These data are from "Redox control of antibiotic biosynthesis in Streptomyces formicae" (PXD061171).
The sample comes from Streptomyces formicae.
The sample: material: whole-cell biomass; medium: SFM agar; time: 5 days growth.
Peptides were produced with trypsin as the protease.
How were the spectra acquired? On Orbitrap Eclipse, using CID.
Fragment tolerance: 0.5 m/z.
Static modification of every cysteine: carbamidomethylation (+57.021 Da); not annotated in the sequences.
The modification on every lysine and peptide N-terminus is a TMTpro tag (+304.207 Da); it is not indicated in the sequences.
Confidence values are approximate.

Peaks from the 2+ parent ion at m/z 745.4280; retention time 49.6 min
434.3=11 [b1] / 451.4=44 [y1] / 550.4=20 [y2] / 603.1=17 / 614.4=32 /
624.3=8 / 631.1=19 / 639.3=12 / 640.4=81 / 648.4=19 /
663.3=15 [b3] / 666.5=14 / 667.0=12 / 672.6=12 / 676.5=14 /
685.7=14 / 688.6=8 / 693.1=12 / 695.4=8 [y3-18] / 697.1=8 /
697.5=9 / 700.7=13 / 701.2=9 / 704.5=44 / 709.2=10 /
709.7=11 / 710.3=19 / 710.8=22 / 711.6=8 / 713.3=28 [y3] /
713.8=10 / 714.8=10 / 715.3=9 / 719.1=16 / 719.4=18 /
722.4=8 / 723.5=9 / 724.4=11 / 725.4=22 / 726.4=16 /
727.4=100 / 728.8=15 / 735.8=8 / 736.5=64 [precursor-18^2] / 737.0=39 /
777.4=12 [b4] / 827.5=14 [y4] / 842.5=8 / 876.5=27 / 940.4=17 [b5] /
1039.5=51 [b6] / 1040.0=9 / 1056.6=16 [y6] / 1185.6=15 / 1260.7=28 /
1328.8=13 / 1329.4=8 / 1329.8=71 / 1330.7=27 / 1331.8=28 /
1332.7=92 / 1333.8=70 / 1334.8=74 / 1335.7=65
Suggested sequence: ETQNYVK
Match probability: 0.95
Formula: C54[13C]14H110N12[15N]4O20; Calculated mass: 1488.8433 Da; Backbone bonds with an ion: 5 of 6; Residues whose order the peaks leave open: T2-Q3